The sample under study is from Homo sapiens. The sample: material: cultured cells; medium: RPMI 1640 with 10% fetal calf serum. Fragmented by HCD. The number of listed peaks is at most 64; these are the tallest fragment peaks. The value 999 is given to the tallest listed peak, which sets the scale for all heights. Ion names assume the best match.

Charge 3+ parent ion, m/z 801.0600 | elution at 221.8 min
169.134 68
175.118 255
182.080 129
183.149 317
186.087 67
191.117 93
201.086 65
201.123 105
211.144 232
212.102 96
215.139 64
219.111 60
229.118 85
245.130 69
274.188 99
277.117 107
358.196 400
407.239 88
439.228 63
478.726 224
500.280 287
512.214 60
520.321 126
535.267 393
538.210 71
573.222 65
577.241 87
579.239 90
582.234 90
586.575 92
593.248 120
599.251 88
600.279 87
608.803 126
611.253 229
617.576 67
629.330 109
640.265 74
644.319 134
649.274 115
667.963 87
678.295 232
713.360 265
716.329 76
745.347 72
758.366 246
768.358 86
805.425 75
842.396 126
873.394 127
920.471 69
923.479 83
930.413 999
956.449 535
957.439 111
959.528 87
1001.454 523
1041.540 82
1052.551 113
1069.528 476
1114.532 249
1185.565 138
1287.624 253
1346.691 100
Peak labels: 175.118 -> y1 +R | 274.188 -> y2 +V | 500.280 -> y4 +PE | 629.330 -> y5 +E | 758.366 -> y6 +E | 873.394 -> y7 +D | 930.413 -> y8 +G | 1001.454 -> y9 +A | 1114.532 -> y10 +L | 1185.565 -> y11 +A | 600.279 -> b5 | 713.360 -> b6 +I | 842.396 -> b7 +E | 956.449 -> b8 +N | 478.726 -> b8²⁺ | 1069.528 -> b9 +L | 535.267 -> b9²⁺ | 608.803 -> b10²⁺ +F | 1287.624 -> b11 +A | 644.319 -> b11²⁺ | 1041.540 -> a9 | 191.117 -> int. FA-CO | 201.123 -> int. ID-CO | 219.111 -> int. FA | 229.118 -> int. ID
First choice: HIDSFIENLFALAGDEEPEVR
Confidence: secure, 99%
Alternatives: none
Formula: C107H161N27O36
Monoisotopic mass: 2400.1598 Da
Error: -0.7 ppm
Bonds covered: 15 of 20
Source protein: Transportin-1 (TNPO1, Q92973)
Protein positions: 220-240
Protein's organism: Homo sapiens
Measured neutral mass: 2400.158 Da
Order taken from the database: H1-F5, P18-E19